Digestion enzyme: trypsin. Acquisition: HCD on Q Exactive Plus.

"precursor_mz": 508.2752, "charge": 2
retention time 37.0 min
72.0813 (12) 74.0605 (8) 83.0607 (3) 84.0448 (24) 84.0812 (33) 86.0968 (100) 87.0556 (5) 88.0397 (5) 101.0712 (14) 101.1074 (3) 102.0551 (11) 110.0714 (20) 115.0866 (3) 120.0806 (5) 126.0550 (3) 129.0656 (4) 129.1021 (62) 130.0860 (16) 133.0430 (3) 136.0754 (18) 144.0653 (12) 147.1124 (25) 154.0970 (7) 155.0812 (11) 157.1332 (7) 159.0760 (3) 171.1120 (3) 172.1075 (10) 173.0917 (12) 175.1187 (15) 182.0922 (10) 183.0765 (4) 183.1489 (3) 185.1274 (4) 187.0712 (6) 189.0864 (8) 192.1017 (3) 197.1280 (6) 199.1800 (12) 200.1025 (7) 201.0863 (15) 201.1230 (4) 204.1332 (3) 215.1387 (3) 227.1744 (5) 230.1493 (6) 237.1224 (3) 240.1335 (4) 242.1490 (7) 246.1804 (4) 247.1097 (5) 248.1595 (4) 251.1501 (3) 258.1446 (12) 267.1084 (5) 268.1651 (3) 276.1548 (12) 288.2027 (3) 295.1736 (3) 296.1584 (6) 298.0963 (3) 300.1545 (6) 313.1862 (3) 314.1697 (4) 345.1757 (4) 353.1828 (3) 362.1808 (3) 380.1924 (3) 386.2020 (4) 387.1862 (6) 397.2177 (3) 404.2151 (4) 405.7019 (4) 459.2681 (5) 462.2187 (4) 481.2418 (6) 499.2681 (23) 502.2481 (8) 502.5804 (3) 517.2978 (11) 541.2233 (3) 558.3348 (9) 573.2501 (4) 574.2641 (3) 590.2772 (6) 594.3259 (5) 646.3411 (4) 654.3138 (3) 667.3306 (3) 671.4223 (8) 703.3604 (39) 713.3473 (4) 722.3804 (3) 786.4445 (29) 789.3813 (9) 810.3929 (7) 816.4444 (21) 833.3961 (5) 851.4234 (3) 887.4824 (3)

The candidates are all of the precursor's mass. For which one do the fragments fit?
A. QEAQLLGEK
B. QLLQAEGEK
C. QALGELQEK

Result: C, QALGELQEK.

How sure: secure, 99%
Annotation:
- 84.04: E-H2O immonium
- 84.08: K-NH3 immonium
- 86.10: L/I immonium
- 101.07: a1
- 101.11: K immonium
- 102.06: E immonium
- 129.10: y1-H2O
- 130.09: y1-NH3
- 147.11: y1
- 172.11: a2
- 182.09: b2-H2O
- 183.08: b2-NH3
- 200.10: b2
- 242.15: ALG internal
- 258.14: y2-H2O
- 276.15: y2
- 295.17: b3-H2O
- 296.16: b3-NH3
- 300.15: LGE internal
- 313.19: b3
- 353.18: b4-NH3
- 386.20: y3-H2O
- 387.19: y3-NH3
- 404.22: y3
- 481.24: b5-H2O
- 499.27: p-H2O 2+
- 517.30: y4
- 594.33: b6-H2O
- 646.34: y5
- 703.36: y6
- 722.38: b7-H2O
- 816.44: y7
- 851.42: b8-H2O
- 887.48: y8
Likely interfering peptide: TKDIVNGLR (2+), giving y1 175.12, b2 230.15, y2 288.20, b3 345.18, y4 459.27, y5 558.33, y6 671.42, y7 786.44